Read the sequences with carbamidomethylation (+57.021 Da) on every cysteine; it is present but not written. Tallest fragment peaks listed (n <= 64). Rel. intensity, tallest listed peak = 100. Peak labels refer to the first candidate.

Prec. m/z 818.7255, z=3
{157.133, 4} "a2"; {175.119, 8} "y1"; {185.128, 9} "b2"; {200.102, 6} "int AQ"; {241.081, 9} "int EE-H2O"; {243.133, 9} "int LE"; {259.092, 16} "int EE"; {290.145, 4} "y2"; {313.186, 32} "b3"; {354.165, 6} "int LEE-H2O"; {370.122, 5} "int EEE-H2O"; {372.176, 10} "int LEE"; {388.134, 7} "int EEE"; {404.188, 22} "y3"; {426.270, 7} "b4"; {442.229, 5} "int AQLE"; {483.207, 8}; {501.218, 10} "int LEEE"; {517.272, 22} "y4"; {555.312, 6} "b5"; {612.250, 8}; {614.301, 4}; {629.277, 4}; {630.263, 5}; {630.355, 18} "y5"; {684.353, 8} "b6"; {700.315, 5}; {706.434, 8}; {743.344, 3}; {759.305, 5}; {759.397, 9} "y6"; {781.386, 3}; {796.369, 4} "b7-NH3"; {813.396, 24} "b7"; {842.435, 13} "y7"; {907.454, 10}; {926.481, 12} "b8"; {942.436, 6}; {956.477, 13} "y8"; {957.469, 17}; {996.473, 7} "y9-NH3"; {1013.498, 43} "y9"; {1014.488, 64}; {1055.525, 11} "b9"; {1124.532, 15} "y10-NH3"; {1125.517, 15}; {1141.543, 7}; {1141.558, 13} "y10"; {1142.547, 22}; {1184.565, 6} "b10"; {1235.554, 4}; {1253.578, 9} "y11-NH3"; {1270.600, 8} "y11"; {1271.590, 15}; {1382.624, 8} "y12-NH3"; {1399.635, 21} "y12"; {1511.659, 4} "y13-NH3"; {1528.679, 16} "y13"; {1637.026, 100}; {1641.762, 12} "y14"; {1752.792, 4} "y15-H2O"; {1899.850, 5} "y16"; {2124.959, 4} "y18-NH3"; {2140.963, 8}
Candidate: IAQLEEELEEEQGNT(-18.01)ELINDR (confidence 90%)
Modifications: dehydration on T15; Chemical formula: C102H164N28O42; Matched intensity: 60%; Bond coverage: 19 of 20; Measured neutral mass: 2453.155 Da; Residues whose order the peaks leave open: I1-A2

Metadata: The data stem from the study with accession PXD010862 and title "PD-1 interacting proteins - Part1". Taxon: Mus musculus. Experimental condition: material: CD4+ effector T cells; extract: Strep-Tactin affinity purification of PD-1 complexes. The digest was prepared with trypsin. The measurements were made on Orbitrap Fusion Lumos. Multiply charged fragments may be listed at their singly charged m/z, since the data were charge-deconvoluted.